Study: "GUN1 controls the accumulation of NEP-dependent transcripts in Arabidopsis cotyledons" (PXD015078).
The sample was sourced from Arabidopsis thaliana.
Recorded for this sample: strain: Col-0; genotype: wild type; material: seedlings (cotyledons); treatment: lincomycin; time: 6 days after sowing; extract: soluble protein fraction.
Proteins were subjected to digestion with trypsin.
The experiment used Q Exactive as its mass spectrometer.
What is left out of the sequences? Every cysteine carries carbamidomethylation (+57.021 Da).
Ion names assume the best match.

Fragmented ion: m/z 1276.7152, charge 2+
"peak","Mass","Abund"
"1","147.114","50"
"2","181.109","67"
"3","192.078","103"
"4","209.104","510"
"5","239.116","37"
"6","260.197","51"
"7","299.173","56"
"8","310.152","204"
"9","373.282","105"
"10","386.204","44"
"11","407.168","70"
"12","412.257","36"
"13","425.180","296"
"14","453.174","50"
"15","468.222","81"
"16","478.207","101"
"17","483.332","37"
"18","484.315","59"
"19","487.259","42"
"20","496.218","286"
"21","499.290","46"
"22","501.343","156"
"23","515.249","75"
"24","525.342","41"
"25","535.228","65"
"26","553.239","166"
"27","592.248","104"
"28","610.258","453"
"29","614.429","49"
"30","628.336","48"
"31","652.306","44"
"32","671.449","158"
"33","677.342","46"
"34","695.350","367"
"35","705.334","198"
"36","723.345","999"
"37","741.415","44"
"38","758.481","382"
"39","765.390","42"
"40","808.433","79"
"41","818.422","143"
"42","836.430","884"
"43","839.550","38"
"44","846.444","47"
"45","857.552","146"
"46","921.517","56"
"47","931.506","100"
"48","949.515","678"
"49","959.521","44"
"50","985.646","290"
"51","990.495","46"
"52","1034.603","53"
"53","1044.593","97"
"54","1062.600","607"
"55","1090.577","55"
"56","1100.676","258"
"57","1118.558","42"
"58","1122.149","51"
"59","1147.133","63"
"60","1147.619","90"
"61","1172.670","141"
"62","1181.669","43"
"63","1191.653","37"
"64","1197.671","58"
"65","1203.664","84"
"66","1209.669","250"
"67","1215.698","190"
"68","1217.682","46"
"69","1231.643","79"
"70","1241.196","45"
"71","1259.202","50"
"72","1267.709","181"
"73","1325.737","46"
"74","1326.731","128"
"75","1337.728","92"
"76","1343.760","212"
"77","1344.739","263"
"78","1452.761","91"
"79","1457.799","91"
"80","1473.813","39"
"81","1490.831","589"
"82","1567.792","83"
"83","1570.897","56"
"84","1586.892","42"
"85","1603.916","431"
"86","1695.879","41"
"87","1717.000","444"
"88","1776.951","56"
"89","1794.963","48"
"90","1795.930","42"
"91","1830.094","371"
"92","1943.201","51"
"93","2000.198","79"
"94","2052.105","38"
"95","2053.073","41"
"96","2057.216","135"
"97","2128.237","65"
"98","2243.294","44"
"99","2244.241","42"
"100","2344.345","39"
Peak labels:
y1 147.114
a2 181.109
b2 209.104
HT internal 239.116
y2 260.197
GLQ internal 299.173
b3 310.152
y3 373.282
SGLQ internal 386.204
b4-H2O 407.168
GLQL internal 412.257
b4 425.180
a5 468.222
b5-H2O 478.207
y4-H2O 483.332
y4-NH3 484.315
b5 496.218
y4 501.343
b6-H2O 535.228
b6 553.239
b7-H2O 592.248
b7 610.258
y5 614.429
y6 671.449
a8 695.350
b8-H2O 705.334
b8 723.345
y7 758.481
a9 808.433
b9-H2O 818.422
b9 836.430
y8-H2O 839.550
y8 857.552
a10 921.517
b10-H2O 931.506
b10 949.515
y9 985.646
a11 1034.603
b11-H2O 1044.593
b11 1062.600
b21++ 1090.577
y10 1100.676
y21++ 1122.149
b22++ 1147.133
y22++ 1172.670
a12 1181.669
b12-H2O 1191.653
b23++ 1203.664
b12 1209.669
y11 1215.698
y23++ 1241.196
precursor-H2O++ 1267.709
y12-H2O 1325.737
y12-NH3 1326.731
b13 1337.728
y12 1343.760
b14 1452.761
y13-NH3 1473.813
y13 1490.831
b15 1567.792
y14-NH3 1586.892
y14 1603.916
b16 1695.879
y15 1717.000
b17-H2O 1776.951
b17 1794.963
y16 1830.094
y18 2000.198
b20 2052.105
y19 2057.216
y20 2128.237
y21 2243.294
y22 2344.345
Top hit: AHTDAGGIILLFQDDKVSGLQLLK
Estimated confidence: 0.95
Not ruled out: none close
Modified residues: none; Calculated monoisotopic mass: 2551.4010 Da; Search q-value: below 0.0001; Measured neutral mass: 2551.416 Da